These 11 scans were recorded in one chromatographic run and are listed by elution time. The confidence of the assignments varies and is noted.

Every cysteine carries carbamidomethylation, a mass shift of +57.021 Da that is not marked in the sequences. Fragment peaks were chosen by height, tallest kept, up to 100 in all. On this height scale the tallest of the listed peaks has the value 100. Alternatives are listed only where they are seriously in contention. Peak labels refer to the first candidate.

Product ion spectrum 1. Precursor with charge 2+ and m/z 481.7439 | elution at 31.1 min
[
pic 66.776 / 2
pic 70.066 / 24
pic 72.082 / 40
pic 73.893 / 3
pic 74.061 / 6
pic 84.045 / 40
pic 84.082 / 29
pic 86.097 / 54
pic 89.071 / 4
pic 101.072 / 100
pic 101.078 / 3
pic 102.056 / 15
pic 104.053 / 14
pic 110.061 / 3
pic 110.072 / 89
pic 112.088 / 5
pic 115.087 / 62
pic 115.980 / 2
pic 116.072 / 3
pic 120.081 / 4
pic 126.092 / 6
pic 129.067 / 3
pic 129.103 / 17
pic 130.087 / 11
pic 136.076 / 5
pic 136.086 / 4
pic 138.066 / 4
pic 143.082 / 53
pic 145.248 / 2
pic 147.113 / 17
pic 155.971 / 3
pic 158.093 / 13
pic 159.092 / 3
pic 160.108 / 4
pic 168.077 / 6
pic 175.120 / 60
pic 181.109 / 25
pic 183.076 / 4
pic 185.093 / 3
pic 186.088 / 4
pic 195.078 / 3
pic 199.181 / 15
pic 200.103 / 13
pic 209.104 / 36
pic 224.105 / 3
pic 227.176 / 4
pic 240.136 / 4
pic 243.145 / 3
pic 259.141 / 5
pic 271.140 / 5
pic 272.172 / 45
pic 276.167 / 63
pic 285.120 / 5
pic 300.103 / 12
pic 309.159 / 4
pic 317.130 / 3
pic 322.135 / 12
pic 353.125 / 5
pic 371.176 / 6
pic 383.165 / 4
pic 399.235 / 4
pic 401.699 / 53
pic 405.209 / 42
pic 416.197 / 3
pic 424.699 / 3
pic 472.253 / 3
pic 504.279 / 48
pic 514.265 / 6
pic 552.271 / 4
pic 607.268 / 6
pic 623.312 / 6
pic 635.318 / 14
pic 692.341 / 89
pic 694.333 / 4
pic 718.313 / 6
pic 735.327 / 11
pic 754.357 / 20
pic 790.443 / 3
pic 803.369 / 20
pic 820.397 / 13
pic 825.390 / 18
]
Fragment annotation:
imm. V	72.082
imm. T	74.061
imm. E-H2O	84.045
imm. Q	101.072
imm. E	102.056
imm. M	104.053
imm. R-NH3	112.088
a2	115.087
b2	143.082
y1-NH3	158.093
y1	175.120
int QG	186.088
int AQ	200.103
a3	243.145
y2-NH3	259.141
b3	271.140
y2	276.167
y5-H2O^2+	309.159
int QGM	317.130
y7-H2O^2+	401.699
y3	405.209
int QGMV	416.197
y4	504.279
y5	635.318
y6	692.341
y7-NH3	803.369
y7	820.397
Match: AAQGMVETR
Est. probability: 99%
Also possible: -
Protein match: Guanine nucleotide-binding protein subunit alpha-13 (Gna13, P27601)

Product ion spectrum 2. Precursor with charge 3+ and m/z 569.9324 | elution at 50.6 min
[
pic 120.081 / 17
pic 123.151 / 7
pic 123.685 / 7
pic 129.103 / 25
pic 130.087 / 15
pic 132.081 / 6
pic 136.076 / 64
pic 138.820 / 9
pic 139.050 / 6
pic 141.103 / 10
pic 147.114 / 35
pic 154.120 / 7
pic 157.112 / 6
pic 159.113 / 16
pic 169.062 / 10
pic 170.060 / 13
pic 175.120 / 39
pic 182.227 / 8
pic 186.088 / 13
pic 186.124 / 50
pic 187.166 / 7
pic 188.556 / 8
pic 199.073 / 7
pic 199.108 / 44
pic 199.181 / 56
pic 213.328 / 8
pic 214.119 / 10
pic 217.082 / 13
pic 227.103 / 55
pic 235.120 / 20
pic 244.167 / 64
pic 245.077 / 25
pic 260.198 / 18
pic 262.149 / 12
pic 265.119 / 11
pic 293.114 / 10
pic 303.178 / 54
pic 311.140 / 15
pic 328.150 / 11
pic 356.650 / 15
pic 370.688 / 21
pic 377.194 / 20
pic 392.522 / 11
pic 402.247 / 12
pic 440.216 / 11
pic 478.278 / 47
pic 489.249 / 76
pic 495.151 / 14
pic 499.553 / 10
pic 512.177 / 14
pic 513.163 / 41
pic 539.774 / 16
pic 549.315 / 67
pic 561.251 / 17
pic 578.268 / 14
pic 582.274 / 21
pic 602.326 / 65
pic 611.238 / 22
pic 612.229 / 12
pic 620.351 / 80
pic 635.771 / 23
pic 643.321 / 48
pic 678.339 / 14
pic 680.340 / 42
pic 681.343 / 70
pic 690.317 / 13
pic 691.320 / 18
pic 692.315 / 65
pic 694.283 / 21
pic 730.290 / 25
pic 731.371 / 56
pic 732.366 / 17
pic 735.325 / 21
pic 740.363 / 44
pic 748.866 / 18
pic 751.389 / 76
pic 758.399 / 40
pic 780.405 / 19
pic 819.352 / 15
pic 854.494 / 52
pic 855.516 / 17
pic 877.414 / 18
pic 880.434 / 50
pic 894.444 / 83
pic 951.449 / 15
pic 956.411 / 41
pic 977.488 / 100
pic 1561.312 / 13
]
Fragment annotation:
y1-H2O	129.103
y1-NH3	130.087
y1	147.114
b2-NH3	169.062
b2	186.088
int GGV	214.119
y2	244.167
int TPE	328.150
int AAPH	377.194
y4	478.278
y9^2+	489.249
b6-H2O	512.177
b6-NH3	513.163
y10^2+	539.774
y5	549.315
b7-H2O	611.238
b7-NH3	612.229
y6	620.351
b8	730.290
y7	751.389
y8	880.434
b10	956.411
y9	977.488
Match: QGDDGGVTPEMAAPHPK picked at isotope +1
Est. probability: 99%
Also possible: -
Protein match: Sentrin-specific protease 7 (Senp7, Q8BUH8)

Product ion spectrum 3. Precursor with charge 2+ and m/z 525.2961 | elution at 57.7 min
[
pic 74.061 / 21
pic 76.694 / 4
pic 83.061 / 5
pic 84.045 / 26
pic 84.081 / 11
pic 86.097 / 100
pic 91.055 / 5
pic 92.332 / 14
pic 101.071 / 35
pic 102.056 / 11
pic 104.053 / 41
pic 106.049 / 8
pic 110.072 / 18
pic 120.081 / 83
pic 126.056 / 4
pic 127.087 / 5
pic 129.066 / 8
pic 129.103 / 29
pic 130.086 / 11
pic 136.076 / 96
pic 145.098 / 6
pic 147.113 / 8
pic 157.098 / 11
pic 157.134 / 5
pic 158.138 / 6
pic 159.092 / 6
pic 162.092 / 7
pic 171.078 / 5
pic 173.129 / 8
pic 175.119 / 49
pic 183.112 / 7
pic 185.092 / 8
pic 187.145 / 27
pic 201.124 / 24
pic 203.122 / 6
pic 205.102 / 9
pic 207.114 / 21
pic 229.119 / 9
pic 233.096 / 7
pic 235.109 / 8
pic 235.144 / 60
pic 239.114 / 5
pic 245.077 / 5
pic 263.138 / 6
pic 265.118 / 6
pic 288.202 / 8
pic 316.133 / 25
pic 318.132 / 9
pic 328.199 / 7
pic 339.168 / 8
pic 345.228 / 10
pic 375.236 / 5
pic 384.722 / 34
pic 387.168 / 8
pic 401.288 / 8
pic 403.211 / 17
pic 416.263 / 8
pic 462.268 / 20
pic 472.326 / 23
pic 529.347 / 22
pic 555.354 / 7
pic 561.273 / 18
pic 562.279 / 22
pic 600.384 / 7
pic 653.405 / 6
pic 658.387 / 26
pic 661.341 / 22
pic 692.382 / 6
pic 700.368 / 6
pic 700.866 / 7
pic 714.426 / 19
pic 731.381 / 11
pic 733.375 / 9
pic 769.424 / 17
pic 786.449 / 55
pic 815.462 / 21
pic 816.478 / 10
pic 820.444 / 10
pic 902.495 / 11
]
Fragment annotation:
imm. T	74.061
imm. Q-NH3	84.045
imm. L/I	86.097
imm. Q	101.071
imm. F	120.081
y1	175.119
a2	207.114
b2	235.109
y2	288.202
y3	401.288
y4	472.326
y5	600.384
y6	714.426
y8	902.495
Match: FSTNQAIIR
Est. probability: 98%
Also possible: -
Protein match: Armadillo repeat-containing protein 10 (Armc10, Q9D0L7)
Looks chimeric with: YVQELAAVR [z=2] - b2 263.138, y4 416.263, y5 529.347, y6 658.387, y7 786.449

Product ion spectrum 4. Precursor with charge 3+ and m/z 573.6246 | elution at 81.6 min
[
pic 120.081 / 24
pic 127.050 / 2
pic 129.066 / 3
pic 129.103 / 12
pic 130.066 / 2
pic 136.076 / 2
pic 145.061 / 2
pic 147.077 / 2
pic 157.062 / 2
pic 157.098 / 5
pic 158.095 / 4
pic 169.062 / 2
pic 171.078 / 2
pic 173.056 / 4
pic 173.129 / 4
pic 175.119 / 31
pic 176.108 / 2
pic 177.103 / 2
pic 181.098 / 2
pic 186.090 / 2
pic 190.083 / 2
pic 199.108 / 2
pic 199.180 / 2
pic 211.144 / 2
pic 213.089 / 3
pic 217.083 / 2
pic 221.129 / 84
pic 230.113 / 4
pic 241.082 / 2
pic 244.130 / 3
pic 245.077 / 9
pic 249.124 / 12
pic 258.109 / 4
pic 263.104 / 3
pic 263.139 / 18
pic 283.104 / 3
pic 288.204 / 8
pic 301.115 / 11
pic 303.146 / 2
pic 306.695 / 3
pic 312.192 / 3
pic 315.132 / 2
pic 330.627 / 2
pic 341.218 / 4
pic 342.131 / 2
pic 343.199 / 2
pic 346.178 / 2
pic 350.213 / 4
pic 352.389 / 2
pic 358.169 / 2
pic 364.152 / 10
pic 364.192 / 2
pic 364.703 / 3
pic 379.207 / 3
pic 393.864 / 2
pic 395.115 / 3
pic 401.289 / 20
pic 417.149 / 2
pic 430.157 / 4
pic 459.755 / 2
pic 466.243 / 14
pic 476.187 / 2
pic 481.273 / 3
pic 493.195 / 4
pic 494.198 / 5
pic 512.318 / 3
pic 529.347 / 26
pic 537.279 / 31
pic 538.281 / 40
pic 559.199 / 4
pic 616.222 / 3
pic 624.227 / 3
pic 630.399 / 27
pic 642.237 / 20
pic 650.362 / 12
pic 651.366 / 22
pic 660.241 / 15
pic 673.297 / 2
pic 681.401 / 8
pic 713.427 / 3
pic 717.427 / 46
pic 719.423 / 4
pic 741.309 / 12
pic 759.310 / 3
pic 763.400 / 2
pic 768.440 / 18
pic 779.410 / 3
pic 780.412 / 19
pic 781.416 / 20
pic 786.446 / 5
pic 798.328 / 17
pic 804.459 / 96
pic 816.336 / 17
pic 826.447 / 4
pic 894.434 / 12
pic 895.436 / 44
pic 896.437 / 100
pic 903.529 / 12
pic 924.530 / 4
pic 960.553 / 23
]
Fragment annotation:
a2	145.061
y1-NH3	158.095
b2	173.056
y1	175.119
int GVS	244.130
b3-H2O	283.104
y2	288.204
b3	301.115
y5-H2O^2+	306.695
int GQE	315.132
int TQL	343.199
y6-H2O^2+	350.213
y3	401.289
b4	430.157
y4-NH3	512.318
y4	529.347
b5	559.199
y5	630.399
b6-H2O	642.237
b6	660.241
y6	717.427
b7-H2O	741.309
b7	759.310
y7-H2O	786.446
b8-H2O	798.328
y7	804.459
b8	816.336
y8	903.529
y9	960.553
Match: N(+0.98)GQEETVGVSSTQLIR
Est. probability: 99%
Also possible: -

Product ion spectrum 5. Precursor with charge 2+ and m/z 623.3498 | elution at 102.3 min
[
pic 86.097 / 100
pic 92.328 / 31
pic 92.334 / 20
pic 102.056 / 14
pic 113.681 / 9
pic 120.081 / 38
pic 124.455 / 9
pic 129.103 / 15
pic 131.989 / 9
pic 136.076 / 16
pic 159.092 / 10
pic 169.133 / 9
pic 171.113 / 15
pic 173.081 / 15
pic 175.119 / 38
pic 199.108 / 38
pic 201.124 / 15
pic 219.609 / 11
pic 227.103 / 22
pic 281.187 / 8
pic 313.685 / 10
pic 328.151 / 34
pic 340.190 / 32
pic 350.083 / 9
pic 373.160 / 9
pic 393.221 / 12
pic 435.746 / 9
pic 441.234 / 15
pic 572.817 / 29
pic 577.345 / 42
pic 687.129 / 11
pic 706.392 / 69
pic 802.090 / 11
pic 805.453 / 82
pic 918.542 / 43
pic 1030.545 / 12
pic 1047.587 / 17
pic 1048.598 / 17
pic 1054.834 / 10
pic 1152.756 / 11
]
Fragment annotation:
imm. L/I	86.097
imm. E	102.056
imm. F	120.081
a2	171.113
y1	175.119
b2	199.108
int PE	227.103
b3	328.151
int PEL	340.190
y3	393.221
b4	441.234
y10^2+	572.817
y5	577.345
y6	706.392
y7	805.453
y8	918.542
y9-NH3	1030.545
y9	1047.587
y9 iso1	1048.598
Match: TPELVEALAFR
Est. probability: 99%
Also possible: -
Protein match: Constitutive coactivator of PPAR-gamma-like protein 1 (FAM120A, Q6A0A9)

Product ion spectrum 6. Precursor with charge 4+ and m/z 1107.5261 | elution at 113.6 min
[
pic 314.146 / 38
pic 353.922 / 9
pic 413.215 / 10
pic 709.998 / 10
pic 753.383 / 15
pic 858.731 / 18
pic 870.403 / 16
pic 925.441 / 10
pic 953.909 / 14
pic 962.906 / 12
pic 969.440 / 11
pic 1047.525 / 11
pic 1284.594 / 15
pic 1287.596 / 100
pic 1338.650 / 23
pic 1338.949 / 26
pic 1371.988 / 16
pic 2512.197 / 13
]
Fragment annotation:
b3	314.146
b4	413.215
y6	753.383
y23^3+	858.731
y8	969.440
y11	1284.594
y23^2+	1287.596
Match: NAQVSGQEPHYASLQQLPVSSSDITDMKEDLSTDYACIAR picked at isotope +2
Est. probability: 30%
Also possible: NAQVSGQ(+0.98)EPHYASLQQLPVSSSDITDMKEDLSTDYACIAR picked at isotope +1 [10%]; NAQVSGQEPHYASLQQ(+0.98)LPVSSSDITDMKEDLSTDYACIAR picked at isotope +1 [10%]; NAQVSGQEPHYASLQ(+0.98)QLPVSSSDITDMKEDLSTDYACIAR picked at isotope +1 [10%]

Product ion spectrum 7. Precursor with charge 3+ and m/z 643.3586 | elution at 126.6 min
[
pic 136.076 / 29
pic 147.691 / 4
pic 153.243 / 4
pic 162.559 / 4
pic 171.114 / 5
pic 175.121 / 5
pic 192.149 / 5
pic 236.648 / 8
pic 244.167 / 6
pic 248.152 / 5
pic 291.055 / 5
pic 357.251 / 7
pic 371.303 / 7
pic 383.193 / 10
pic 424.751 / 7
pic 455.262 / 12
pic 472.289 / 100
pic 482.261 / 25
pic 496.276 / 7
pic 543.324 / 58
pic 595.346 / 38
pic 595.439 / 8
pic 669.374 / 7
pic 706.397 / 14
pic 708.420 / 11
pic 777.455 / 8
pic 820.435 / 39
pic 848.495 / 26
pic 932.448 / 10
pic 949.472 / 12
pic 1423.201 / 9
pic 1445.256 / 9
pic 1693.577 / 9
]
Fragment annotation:
imm. Y	136.076
int GL	171.114
y1	175.121
y4^2+	236.648
b4	383.193
y4-NH3	455.262
y4	472.289
int PN(+0.98)GLV	482.261
b5	496.276
y5	543.324
b6	595.346
y6	706.397
b7	708.420
y7	820.435
b9-H2O	848.495
y8-NH3	932.448
y8	949.472
Match: LPN(+0.98)GLVIASLENYAPLSR
Est. probability: 95%
Also possible: -
Protein match: Cytochrome b-c1 complex subunit 2, mitochondrial (Uqcrc2, Q9DB77)

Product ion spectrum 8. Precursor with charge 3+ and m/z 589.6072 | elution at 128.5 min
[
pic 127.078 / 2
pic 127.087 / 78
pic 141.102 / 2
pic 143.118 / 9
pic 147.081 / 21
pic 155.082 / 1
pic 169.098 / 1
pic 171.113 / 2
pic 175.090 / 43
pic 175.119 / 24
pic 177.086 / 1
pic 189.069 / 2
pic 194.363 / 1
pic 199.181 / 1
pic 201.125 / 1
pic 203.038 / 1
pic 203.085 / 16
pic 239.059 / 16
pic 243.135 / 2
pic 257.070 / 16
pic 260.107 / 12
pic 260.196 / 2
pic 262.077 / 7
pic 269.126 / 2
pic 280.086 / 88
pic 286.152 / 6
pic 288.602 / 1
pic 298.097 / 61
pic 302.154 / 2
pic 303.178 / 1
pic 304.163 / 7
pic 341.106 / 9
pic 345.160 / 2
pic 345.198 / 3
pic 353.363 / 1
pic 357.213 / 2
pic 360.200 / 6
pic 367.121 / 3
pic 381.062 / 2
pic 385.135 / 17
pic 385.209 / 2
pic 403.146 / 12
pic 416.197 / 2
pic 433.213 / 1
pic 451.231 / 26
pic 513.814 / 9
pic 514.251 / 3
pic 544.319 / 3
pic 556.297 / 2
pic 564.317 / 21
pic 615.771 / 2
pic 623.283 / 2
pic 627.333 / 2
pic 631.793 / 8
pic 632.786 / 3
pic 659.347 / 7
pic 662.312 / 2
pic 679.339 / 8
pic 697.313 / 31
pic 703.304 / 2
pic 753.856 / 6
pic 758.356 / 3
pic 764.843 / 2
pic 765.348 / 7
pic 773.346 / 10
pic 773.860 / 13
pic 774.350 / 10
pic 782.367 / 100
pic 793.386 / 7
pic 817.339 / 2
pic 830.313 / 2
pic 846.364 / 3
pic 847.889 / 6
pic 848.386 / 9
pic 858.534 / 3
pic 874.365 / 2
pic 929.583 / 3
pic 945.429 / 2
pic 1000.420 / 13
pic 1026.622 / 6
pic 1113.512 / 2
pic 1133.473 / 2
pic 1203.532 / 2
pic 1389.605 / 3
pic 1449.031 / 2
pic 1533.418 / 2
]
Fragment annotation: none made
Match: unknown

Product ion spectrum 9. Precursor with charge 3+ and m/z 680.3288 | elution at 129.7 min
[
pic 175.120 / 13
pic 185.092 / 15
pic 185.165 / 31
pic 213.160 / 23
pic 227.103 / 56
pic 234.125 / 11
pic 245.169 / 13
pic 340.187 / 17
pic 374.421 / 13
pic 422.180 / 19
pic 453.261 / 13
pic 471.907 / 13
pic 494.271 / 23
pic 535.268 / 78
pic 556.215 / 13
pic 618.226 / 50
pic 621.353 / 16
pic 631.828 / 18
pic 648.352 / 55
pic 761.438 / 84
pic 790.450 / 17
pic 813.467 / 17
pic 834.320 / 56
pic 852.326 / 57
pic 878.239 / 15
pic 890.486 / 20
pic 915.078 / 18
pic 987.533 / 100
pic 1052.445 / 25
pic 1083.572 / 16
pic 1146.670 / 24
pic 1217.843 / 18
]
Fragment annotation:
y1	175.120
int SP	185.092
int PE	227.103
int PEI	340.187
y3	422.180
y8^2+	494.271
y4	535.268
b5	618.226
y5	648.352
y6	761.438
b7-H2O	834.320
b7	852.326
y7	890.486
y8	987.533
b9	1052.445
Match: M(+15.99)LME(-18.01)DFSLSPEIILSCR
Est. probability: 30%
Also possible: M(+15.99)LMED(-18.01)FSLSPEIILSCR [30%]; MLM(+15.99)E(-18.01)DFSLSPEIILSCR [25%]
Protein match: Golgi apparatus protein 1 (Glg1, Q61543)

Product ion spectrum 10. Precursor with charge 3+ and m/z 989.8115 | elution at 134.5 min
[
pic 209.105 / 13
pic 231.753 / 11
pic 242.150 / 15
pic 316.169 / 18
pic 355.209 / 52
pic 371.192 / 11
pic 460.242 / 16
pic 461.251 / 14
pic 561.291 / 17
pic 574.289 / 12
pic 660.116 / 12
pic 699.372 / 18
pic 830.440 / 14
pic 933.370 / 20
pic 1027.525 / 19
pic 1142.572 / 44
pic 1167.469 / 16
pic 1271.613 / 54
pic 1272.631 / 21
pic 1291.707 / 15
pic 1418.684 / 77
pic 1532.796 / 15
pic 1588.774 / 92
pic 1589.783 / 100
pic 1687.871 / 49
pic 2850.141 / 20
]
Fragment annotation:
int HA	209.105
int LQ	242.150
b3	316.169
y3	355.209
int LQE	371.192
y6	699.372
b8	933.370
y9	1027.525
y10	1142.572
b10	1167.469
y11	1271.613
y12	1418.684
y14	1588.774
y14 iso1	1589.783
y15	1687.871
Match: MALQEACEAYLVGLFEDTNLCAIHAK
Est. probability: 90%
Also possible: -

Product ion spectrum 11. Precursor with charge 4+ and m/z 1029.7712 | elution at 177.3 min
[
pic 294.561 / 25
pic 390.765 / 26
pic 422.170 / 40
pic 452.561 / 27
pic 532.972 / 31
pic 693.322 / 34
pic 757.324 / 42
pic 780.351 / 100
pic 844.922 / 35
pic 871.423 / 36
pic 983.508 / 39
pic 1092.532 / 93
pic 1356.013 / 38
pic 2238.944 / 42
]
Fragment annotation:
y3	422.170
y6	693.322
b7	757.324
y7	780.351
b9	983.508
y10	1092.532
Match: AELDQEALISGNLATEANLIILDMQENIIQASSALDCK picked at isotope +1
Est. probability: 20%
Also possible: AELDQEALISGNLATEAN(+0.98)LIILDMQENIIQASSALDCK [15%]; AELDQEALISGN(+0.98)LATEANLIILDMQENIIQASSALDCK [10%]; AELDQEALISGNLATEANLIILDMQEN(+0.98)IIQASSALDCK [10%]

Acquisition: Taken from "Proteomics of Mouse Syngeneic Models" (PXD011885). The sample under study is from Mus musculus. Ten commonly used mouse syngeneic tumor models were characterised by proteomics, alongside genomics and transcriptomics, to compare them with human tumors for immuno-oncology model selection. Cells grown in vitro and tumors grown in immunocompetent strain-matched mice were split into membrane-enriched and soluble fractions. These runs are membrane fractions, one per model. The sample: strain: A20; tumor type: B cell lymphoma; extract: membrane-enriched fraction. Digested with trypsin. MS instrument: Q Exactive | fragmentation: HCD.